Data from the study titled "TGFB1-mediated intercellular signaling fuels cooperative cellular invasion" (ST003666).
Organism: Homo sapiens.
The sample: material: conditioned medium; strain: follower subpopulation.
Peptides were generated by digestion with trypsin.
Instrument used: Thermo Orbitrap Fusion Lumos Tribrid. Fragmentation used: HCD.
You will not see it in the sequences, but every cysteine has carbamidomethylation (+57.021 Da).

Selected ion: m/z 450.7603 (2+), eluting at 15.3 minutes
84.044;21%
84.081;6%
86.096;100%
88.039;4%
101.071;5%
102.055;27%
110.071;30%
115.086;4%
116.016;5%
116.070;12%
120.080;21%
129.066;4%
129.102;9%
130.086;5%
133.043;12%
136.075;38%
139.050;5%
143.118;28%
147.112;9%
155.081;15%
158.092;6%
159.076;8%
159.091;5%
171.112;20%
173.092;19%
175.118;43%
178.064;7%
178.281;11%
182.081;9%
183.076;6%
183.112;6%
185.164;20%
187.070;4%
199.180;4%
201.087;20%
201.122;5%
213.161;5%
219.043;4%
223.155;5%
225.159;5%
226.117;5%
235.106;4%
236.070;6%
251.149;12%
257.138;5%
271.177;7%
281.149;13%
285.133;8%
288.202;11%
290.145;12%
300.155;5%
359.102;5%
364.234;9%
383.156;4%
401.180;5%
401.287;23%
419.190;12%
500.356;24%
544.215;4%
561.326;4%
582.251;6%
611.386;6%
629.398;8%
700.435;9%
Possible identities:
- EAAEVILR, probability 99%
Mods: none
Molecular formula: C39H69N11O13
Calculated mass: 899.5076 Da
Precursor mass error: -1.8 ppm
Share of listed intensity explained: 47%
Observed mass: 899.506 Da
Termini: one end was not made by the enzyme
Order not shown by the fragments: E1-A2
Annotation: y1 at 175.118 | y2 at 288.202 | y3 at 401.287 | y4 at 500.356 | y5 at 629.398 | y6 at 700.435 | b2 at 201.087 | y1-NH3 at 158.092 | y2-NH3 at 271.177 | y5-H2O at 611.386 | b2-H2O at 183.076 | b4-H2O at 383.156 | a1 at 102.055 | a2 at 173.092 | int(VI-CO) at 185.164 | int(VI) at 213.161 | int(AEV) at 300.155 | imm(E-H2O) at 84.044 | imm(L/I) at 86.096